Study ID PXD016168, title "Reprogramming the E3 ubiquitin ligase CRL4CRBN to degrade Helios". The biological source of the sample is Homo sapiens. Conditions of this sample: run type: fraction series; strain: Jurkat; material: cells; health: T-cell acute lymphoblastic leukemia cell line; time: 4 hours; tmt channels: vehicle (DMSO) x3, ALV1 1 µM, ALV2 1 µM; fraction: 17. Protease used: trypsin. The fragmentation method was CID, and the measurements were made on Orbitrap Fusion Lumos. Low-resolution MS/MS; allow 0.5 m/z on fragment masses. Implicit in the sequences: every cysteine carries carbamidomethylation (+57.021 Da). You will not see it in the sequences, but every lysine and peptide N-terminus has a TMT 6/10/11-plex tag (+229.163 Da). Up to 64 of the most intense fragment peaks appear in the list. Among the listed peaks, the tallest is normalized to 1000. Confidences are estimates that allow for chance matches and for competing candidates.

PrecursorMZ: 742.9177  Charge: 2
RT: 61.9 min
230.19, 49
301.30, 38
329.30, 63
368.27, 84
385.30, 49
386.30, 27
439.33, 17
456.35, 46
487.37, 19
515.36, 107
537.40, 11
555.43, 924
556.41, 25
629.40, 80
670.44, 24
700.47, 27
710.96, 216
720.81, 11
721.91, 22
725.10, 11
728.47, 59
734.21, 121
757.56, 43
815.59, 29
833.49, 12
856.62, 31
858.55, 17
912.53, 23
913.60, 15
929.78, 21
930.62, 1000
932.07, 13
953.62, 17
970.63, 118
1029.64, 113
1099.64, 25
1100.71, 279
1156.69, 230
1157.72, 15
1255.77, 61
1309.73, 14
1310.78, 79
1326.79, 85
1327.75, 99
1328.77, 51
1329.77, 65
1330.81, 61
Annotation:
385.30 → y3 +PIR
456.35 → y4 +A
555.43 → y5 +V
670.44 → y6 +D
757.56 → y7 +S
856.62 → y8 +V
970.63 → y9 +N
1099.64 → y10 +E
1156.69 → y11 +G
329.30 → b1 +V
386.30 → b2 +G
515.36 → b3 +E
629.40 → b4 +N
728.47 → b5 +V
815.59 → b6 +S
930.62 → b7 +D
1029.64 → b8 +V
1100.71 → b9 +A
1310.78 → b11 +PI
439.33 → y4-NH3
537.40 → y5-H2O
912.53 → b7-H2O
301.30 → a1
487.37 → a3
700.47 → a5
368.27 → b2-H2O or y3-NH3
734.21 → parent-H2O^2
556.41 → y5 M+1
1157.72 → y11 M+1
Candidates, best first:
* VGENVSDVAPIR (secure, 99%)
PTMs: only the fixed ones
Chemical formula: C61[13C]4H110N17[15N]O21
Bonds covered: 10 of 11
Species: Homo sapiens
Precursor neutral mass: 1483.821 Da
Residues the ladder does not order: P10-I11